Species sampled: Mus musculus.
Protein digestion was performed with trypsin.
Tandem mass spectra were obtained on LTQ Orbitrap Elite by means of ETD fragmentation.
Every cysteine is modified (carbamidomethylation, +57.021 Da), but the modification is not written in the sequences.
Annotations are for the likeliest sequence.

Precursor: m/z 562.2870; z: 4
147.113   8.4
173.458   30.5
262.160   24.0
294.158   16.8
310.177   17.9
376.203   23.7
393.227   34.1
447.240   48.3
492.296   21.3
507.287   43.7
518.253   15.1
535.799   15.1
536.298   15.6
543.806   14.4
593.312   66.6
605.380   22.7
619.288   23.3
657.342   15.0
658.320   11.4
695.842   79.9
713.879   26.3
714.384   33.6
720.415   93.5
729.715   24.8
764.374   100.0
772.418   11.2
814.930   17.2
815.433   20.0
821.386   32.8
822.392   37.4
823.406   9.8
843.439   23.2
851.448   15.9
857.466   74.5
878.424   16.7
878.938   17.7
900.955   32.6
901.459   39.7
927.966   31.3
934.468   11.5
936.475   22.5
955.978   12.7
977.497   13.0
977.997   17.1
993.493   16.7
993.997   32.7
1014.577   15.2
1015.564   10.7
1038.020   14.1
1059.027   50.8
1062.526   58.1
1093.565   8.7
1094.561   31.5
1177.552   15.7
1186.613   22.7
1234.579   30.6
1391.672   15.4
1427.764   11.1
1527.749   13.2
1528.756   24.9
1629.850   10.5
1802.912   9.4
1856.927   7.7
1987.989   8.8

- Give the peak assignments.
  147.113 = y1+, 310.177 = y2+, 294.158 = z2+, 393.227 = z3+, 492.296 = z4+, 605.380 = z5+, 857.466 = z7+, 507.287 = z8++, 535.799 = z9++, 593.312 = z10++, 657.342 = z11++, 713.879 = z12++, 814.930 = z14++, 843.439 = z15++, 900.955 = z16++, 936.475 = z17++, 993.493 = z18++, 262.160 = c2+, 376.203 = c3+, 447.240 = c4+, 619.288 = c6+, 821.386 = c8+, 934.468 = c9+, 1062.526 = c10+, 1177.552 = c11+, 1234.579 = c12+, 695.842 = c13++, 1527.749 = c14+, 764.374 = c14++, 878.424 = c16++, 927.966 = c17++, 977.497 = c18++, 1059.027 = c19++, 1014.577 = z8+H+, 1427.764 = z12+H+, 536.298 = z9++ isotope, 714.384 = z12++ isotope, 815.433 = z14++ isotope, 901.459 = z16++ isotope, 977.997 = c18++ isotope, 993.997 = z18++ isotope

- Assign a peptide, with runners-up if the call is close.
  1) LMNADGTTLQDGRHDLVVYK [0.99]

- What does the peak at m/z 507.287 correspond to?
  m/z 507.287 is labelled z8++, which refers to the last 8 residues (RHDLVVYK), charge 2+.

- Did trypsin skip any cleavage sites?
  1, on the C-terminal side of R13.

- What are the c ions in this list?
  c2, c3, c4, c6, c8, c9, c10, c11, c12, c13, c14, c16, c17, c18 and c19.

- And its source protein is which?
  Dedicator of cytokinesis protein 5 (Dock5, B2RY04), residues 554 to 573.